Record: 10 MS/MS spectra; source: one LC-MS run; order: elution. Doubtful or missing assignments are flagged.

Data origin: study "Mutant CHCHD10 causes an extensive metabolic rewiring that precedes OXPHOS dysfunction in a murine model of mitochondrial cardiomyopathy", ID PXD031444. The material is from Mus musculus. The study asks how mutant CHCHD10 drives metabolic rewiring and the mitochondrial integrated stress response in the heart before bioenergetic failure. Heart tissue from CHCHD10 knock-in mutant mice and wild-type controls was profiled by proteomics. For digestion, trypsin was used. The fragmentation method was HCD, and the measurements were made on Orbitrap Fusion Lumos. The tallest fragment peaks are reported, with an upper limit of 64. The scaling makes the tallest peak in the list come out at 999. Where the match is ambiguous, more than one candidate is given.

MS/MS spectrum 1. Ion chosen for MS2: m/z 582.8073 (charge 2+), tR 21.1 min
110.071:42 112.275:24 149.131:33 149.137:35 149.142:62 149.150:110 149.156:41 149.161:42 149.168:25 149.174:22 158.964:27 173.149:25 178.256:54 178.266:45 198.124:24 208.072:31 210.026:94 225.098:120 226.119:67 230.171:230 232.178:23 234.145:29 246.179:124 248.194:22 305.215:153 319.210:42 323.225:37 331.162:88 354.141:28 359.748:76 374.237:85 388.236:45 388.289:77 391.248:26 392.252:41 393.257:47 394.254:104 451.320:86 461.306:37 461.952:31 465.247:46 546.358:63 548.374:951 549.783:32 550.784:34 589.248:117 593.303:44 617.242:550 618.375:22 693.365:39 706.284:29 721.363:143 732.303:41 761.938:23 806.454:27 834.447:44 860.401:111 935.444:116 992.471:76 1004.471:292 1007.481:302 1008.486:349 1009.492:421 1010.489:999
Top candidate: [TMTpro]-C[Carbamidomethyl]QQIPQS
Confidence: probable, 90%
Observed mass: 1163.600 Da
Identified fragments: [(331.162, "y3"), (465.247, "b1"), (593.303, "b2"), (721.363, "b3"), (834.447, "b4"), (693.365, "a3"), (806.454, "a4"), (305.215, "whole tag")]

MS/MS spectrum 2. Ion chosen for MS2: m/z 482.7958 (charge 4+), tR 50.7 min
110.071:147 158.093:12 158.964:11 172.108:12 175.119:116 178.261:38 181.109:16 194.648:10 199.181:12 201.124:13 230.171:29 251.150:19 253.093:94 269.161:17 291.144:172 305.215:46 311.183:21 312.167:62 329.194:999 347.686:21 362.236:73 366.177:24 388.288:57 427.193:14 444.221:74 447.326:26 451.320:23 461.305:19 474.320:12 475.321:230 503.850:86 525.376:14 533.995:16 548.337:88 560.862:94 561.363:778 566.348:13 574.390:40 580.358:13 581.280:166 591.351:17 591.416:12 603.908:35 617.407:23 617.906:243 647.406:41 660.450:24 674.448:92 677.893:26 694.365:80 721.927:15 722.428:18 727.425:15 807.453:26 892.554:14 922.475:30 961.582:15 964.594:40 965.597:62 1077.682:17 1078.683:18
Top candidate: [TMTpro]-GIVK[TMTpro]DIIHDPGR
Confidence: secure, 99%
Observed mass: 1927.154 Da
Identified fragments: [(175.119, "y1"), (329.194, "y3"), (444.221, "y4"), (581.280, "y5"), (291.144, "y5^2"), (694.365, "y6"), (347.686, "y6^2"), (807.453, "y7"), (922.475, "y8"), (677.893, "y9^2"), (727.425, "y10^2"), (362.236, "b1"), (475.321, "b2"), (574.390, "b3"), (503.850, "b4^2"), (561.363, "b5^2"), (617.906, "b6^2"), (674.448, "b7^2"), (533.995, "b9^3"), (566.348, "b10^3"), (158.093, "y1-NH3"), (311.183, "y3-H2O"), (312.167, "y3-NH3"), (427.193, "y4-NH3"), (447.326, "a2"), (251.150, "IH internal"), (253.093, "HD internal"), (366.177, "IHD internal"), (548.337, "K[TMTpro]D internal"), (647.406, "VK[TMTpro]D internal"), (110.071, "imm. H"), (305.215, "whole tag")]

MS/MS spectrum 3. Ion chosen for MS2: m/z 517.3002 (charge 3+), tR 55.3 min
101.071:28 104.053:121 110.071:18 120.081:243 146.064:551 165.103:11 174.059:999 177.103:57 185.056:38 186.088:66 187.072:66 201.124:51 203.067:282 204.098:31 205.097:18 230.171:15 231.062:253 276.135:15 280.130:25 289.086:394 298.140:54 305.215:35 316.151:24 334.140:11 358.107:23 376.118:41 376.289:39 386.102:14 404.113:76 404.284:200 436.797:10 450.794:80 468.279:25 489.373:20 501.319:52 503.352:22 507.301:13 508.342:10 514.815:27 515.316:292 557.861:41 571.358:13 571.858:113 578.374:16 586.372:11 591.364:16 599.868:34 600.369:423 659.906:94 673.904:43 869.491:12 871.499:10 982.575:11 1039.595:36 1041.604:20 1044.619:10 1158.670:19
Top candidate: [TMTpro]-YK[TMTpro]ELGFQG
Confidence: secure, 99%
Observed mass: 1548.879 Da
Identified fragments: [(204.098, "y2"), (468.279, "b1"), (450.794, "b2^2"), (515.316, "b3^2"), (571.858, "b4^2"), (600.369, "b5^2"), (673.904, "b6^2"), (186.088, "y2-H2O"), (187.072, "y2-NH3"), (334.140, "y3-NH3"), (591.364, "b5-H2O^2"), (101.071, "imm. Q"), (120.081, "imm. F"), (305.215, "whole tag")]

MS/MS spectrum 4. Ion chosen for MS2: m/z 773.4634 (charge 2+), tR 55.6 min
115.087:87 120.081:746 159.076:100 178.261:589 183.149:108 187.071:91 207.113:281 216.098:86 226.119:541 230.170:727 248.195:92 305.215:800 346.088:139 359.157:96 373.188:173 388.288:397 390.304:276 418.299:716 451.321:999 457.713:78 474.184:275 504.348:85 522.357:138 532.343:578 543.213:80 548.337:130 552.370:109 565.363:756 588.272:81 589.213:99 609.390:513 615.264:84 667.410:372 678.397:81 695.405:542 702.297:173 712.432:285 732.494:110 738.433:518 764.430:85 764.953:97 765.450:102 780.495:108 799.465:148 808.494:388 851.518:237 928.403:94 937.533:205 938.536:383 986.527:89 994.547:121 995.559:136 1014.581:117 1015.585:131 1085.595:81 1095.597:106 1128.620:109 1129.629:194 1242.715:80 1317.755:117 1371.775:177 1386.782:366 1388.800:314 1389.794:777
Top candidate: [TMTpro]-LNYIEGTK[TMTpro]
Confidence: secure, 99%
Observed mass: 1544.912 Da
Identified fragments: [(451.321, "y1"), (552.370, "y2"), (609.390, "y3"), (738.433, "y4"), (851.518, "y5"), (1014.581, "y6"), (1128.620, "y7"), (418.299, "b1"), (532.343, "b2"), (695.405, "b3"), (808.494, "b4"), (937.533, "b5"), (994.547, "b6"), (1095.597, "b7"), (390.304, "a1"), (504.348, "a2"), (667.410, "a3"), (780.495, "a4"), (764.953, "prec-NH3^2"), (305.215, "whole tag"), (765.450, "prec-NH3^2 isotope"), (995.559, "b6 isotope"), (1015.585, "y6 isotope")]

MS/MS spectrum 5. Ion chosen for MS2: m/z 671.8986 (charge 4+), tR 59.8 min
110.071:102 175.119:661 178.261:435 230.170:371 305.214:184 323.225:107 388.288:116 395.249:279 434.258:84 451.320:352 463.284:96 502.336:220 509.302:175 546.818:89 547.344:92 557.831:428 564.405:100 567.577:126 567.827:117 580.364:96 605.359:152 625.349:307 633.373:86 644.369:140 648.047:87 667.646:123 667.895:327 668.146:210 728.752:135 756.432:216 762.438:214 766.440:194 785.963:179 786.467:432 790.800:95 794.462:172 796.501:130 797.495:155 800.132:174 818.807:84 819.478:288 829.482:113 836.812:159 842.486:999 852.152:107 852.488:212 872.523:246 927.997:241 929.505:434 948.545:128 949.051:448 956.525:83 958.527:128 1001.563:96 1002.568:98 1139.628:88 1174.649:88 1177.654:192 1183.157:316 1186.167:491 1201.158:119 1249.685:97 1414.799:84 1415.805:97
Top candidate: [TMTpro]-SALGRPLDK[TMTpro]HEGALETLLR
Confidence: probable, 90%
Observed mass: 2683.565 Da
Identified fragments: [(175.119, "y1"), (502.336, "y4"), (872.523, "y8"), (1001.563, "y9"), (785.963, "y11^2"), (948.545, "y14^2"), (463.284, "b2"), (395.249, "b5^2"), (557.831, "b8^2"), (797.495, "y7-H2O"), (667.646, "prec-NH3^4"), (756.432, "K[TMTpro]HEG internal"), (110.071, "imm. H"), (305.214, "whole tag"), (667.895, "prec-NH3^4 isotope"), (668.146, "prec-NH3^4 2nd isotope"), (1002.568, "y9 isotope")]

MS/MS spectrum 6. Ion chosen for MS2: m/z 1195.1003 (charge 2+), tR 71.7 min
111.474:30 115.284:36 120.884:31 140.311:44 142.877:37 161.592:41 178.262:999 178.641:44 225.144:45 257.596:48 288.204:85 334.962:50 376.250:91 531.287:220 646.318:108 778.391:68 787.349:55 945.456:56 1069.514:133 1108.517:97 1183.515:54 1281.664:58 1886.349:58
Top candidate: [TMTpro]-AEGSEYQVLYIADDNEIR
Confidence: probable, 90%
Observed mass: 2388.186 Da
Identified fragments: [(288.204, "y2"), (531.287, "y4"), (646.318, "y5"), (945.456, "y8"), (1108.517, "y9"), (376.250, "b1"), (778.391, "b5"), (1069.514, "b7"), (1281.664, "b9")]

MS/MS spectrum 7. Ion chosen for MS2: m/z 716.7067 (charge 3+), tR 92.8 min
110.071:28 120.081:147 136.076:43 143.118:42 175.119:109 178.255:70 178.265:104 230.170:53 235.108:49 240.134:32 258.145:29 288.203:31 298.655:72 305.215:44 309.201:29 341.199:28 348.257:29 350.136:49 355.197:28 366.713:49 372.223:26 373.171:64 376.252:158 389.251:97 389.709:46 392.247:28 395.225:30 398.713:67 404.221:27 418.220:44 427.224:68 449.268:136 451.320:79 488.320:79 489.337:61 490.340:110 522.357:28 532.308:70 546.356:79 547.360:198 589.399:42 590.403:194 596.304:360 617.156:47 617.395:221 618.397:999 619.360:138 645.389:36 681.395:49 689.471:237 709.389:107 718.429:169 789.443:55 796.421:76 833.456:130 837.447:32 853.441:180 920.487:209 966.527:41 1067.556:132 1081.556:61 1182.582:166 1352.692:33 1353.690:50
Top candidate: [TMTpro]-SGM[Oxidation]ISGLDFSDVMVTIR
Confidence: secure, 99%
Observed mass: 2147.098 Da
Identified fragments: [(175.119, "y1"), (288.203, "y2"), (389.251, "y3"), (488.320, "y4"), (619.360, "y5"), (718.429, "y6"), (833.456, "y7"), (920.487, "y8"), (1067.556, "y9"), (1182.582, "y10"), (1352.692, "y12"), (392.247, "b1"), (449.268, "b2"), (596.304, "b3"), (709.389, "b4"), (796.421, "b5"), (853.441, "b6"), (966.527, "b7"), (1081.556, "b8"), (372.223, "y3-NH3"), (532.308, "b3-CH4SO"), (645.389, "b4-CH4SO"), (789.443, "b6-CH4SO"), (681.395, "a4"), (240.134, "ISG-H2O internal"), (258.145, "ISG internal"), (350.136, "DFS internal"), (373.171, "SGLD internal"), (120.081, "imm. F"), (305.215, "whole tag"), (1353.690, "y12 isotope")]

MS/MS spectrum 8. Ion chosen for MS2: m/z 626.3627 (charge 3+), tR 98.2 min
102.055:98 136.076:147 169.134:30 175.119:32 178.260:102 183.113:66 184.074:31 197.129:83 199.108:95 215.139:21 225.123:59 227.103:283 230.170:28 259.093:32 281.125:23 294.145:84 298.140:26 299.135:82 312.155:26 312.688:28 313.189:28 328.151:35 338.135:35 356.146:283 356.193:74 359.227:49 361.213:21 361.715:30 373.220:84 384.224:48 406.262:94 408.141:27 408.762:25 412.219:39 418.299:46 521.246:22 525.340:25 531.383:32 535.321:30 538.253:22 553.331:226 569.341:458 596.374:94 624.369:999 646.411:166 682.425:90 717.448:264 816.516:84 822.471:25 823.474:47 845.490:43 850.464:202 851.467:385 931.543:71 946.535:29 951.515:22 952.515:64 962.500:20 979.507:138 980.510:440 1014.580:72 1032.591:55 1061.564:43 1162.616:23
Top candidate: [TMTpro]-LLDAVDTYIPVPTR
Confidence: secure, 99%
Observed mass: 1876.066 Da
Identified fragments: [(175.119, "y1"), (373.220, "y3"), (569.341, "y5"), (682.425, "y6"), (845.490, "y7"), (946.535, "y8"), (1061.564, "y9"), (418.299, "b1"), (531.383, "b2"), (646.411, "b3"), (717.448, "b4"), (816.516, "b5"), (931.543, "b6"), (1032.591, "b7"), (356.193, "y3-NH3"), (1014.580, "b7-H2O"), (136.076, "imm. Y")]

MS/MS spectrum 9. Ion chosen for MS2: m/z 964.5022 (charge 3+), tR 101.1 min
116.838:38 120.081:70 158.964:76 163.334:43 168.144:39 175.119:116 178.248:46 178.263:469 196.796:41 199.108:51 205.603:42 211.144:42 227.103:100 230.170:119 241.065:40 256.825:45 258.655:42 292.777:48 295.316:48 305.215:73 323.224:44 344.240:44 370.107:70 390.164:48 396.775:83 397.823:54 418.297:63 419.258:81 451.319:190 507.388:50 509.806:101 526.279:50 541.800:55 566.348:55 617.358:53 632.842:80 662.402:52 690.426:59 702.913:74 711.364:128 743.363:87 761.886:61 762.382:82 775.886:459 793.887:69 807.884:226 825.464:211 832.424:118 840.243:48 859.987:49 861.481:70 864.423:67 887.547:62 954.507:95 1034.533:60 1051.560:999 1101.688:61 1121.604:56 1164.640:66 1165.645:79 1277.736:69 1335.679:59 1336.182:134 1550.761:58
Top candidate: [TMTpro]-RVFIM[Oxidation]DNC[Carbamidomethyl]EELIPEYLNFIR
Confidence: probable, 90%
Observed mass: 2890.485 Da
Identified fragments: [(175.119, "y1"), (662.402, "y5"), (825.464, "y6"), (954.507, "y7"), (1051.560, "y8"), (526.279, "y8^2"), (1164.640, "y9"), (1277.736, "y10"), (541.800, "b6^2"), (743.363, "b9^2"), (807.884, "b10^2"), (864.423, "b11^2"), (1034.533, "y8-NH3"), (690.426, "b3-NH3"), (1550.761, "b10-CH4SO"), (390.164, "PEY internal"), (120.081, "imm. F"), (305.215, "whole tag"), (1165.645, "y9 isotope")]

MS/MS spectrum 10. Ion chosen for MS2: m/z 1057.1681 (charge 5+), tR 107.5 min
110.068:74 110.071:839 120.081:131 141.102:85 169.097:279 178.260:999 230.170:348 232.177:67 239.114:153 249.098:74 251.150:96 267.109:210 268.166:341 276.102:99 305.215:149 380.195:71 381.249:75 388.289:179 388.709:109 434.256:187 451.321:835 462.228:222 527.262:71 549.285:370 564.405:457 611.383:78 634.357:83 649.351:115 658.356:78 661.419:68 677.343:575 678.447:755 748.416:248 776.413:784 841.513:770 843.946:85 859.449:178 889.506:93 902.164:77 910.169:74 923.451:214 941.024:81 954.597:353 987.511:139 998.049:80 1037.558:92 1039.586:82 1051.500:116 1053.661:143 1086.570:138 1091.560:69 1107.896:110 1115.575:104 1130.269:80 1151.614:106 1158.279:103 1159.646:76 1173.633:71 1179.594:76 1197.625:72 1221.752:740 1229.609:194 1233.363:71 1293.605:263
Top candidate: [TMTpro]-EDQVM[Oxidation]QQNPPK[TMTpro]FDK[TMTpro]IEDM[Oxidation]AMLTFLHEPAVLYNLK[TMTpro]
Confidence: uncertain, 45%
Competing matches: [TMTpro]-EDQVM[Oxidation]QQNPPK[TMTpro]FDK[TMTpro]IEDMAM[Oxidation]LTFLHEPAVLYNLK[TMTpro], uncertain, 45%
The fragments leave the site open.
Observed mass: 5280.804 Da
Identified fragments, taking the likeliest candidate: [(451.321, "y1"), (564.405, "y2"), (678.447, "y3"), (841.513, "y4"), (954.597, "y5"), (1053.661, "y6"), (1221.752, "y8"), (611.383, "y8^2"), (434.256, "b1"), (549.285, "b2"), (677.343, "b3"), (776.413, "b4"), (923.451, "b5"), (1051.500, "b6"), (1293.605, "b8"), (1091.560, "b13^2"), (661.419, "y3-NH3"), (859.449, "b5-CH4SO"), (987.511, "b6-CH4SO"), (1229.609, "b8-CH4SO"), (649.351, "a3"), (748.416, "a4"), (141.102, "PA-CO internal"), (169.097, "PA internal"), (239.114, "HE-CO internal"), (249.098, "HE-H2O internal"), (251.150, "LH internal"), (267.109, "HE internal"), (268.166, "PAV internal"), (276.102, "M[Oxidation]Q internal"), (380.195, "LHE internal"), (381.249, "PAVL internal"), (527.262, "FLHE internal"), (658.356, "PAVLYN internal"), (889.506, "PPK[TMTpro]FD internal"), (110.071, "imm. H"), (120.081, "imm. F"), (305.215, "whole tag")]